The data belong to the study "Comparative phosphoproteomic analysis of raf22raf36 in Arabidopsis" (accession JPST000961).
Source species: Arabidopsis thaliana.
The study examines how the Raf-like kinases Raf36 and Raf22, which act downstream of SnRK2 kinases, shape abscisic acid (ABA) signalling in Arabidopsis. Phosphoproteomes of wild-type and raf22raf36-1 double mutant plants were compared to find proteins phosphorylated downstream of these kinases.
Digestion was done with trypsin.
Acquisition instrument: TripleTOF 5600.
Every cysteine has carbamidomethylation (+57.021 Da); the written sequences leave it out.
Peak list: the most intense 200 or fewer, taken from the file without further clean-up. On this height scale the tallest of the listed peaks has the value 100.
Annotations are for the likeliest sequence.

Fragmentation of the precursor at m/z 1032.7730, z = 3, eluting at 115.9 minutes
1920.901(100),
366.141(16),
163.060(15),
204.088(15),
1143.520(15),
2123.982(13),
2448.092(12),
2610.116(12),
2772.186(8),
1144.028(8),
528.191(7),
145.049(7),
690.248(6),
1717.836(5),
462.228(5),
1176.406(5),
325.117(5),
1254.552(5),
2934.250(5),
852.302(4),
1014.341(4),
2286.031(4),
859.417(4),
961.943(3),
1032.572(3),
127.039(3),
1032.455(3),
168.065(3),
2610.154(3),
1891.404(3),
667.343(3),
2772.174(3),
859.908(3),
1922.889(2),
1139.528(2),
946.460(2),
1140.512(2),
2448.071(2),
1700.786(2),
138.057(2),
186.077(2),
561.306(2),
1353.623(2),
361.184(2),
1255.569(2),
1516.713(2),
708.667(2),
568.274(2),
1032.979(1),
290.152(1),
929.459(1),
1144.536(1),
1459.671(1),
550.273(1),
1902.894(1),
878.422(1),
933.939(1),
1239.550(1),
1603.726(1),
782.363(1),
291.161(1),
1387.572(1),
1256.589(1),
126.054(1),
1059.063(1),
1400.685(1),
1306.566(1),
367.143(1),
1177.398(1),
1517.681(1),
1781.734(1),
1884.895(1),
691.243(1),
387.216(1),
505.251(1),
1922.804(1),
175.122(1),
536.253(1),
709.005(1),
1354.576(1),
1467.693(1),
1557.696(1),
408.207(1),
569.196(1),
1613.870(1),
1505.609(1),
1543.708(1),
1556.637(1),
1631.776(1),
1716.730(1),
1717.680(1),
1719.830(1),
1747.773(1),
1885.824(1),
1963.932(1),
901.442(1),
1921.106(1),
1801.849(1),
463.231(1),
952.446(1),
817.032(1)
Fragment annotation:
y3 +ADR	361.184
y4 +T	462.228
y5 +V	561.306
b5	568.274
b6 +V	667.343
b7 +D	782.363
b8 +F	929.459
b11 +NNV	1256.589
b5-H2O	550.273
b10-H2O	1139.528
b10-NH3	1140.512
b11-NH3	1239.550
a8	901.442
oxonium HexNAc fragment	138.057
oxonium HexNAc-2H2O	168.065
oxonium HexNAc-H2O	186.077
oxonium HexNAc	204.088
oxonium HexHexNAc	366.141
oxonium Hex2HexNAc	528.191
Y2 3+	708.667
Y0 2+	859.417
Y3 2+	1143.520
Y0	1717.836
Y1	1920.901
Y2	2123.982
Y3	2286.031
Y4	2448.092
Y5	2610.154
oxonium HexHexNAc M+1	367.143
y4 M+1	463.231
Y2 3+ M+1	709.005
Y3 2+ M+1	1144.028
Y3 2+ M+2	1144.536
Assignment: FGLSYVDFNN(HexNAc2Hex6)VTADR - fairly high, 90%
Chemical formula: C129H198N22O65; Monoisotopic mass: 3095.2864 Da; Error: +3.5 ppm; Backbone bonds with an ion: 7 of 14; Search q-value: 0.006; Measured neutral mass: 3095.297 Da; Order not shown by the fragments: F1-Y5, A13-R15